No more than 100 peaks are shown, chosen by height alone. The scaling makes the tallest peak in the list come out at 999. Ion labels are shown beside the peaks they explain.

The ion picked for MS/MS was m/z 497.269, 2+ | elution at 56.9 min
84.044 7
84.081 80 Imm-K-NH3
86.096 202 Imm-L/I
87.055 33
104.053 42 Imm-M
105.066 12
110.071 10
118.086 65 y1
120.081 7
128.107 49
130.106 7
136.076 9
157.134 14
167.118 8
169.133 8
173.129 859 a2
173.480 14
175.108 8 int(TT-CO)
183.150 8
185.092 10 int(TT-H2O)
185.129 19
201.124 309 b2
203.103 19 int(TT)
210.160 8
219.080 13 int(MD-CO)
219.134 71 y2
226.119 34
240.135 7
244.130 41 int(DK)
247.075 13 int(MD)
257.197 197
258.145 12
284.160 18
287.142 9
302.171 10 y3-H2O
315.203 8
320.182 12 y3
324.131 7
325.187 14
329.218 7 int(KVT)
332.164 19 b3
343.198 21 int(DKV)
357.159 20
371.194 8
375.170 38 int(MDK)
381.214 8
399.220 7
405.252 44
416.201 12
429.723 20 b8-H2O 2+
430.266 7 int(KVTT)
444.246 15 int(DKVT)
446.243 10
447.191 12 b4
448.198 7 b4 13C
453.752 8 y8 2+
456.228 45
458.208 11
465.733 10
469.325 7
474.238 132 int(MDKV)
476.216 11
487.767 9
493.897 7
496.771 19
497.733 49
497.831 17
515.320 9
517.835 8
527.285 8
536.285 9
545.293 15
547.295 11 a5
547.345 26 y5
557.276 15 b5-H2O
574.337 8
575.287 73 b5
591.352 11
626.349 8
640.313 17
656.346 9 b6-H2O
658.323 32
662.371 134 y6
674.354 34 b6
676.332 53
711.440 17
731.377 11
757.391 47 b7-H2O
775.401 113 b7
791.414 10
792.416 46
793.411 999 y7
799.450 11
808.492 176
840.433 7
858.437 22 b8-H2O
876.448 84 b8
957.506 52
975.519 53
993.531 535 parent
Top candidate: SIMDKVTTV 0.99
Modified residues: none | Calculated mass: 992.5212 Da | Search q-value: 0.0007 | From protein: Myotubularin-related protein 13 (SBF2, Q86WG5) | Taxon: Homo sapiens | Measured neutral mass: 992.523 Da | Order taken from the database: none

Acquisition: Species: Homo sapiens. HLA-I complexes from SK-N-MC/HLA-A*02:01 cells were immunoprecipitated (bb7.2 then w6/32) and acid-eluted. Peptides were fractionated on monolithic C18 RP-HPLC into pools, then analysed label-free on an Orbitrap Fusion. Sample details: run type: fraction series; strain: SK-N-MC expressing HLA-A*02:01; material: cells; health: Ewing sarcoma; treatment: untreated; extract: HLA class I peptides (bb7.2 immunoprecipitation); fraction: 8. Protease digestion: not performed. MS/MS acquired on Orbitrap Fusion.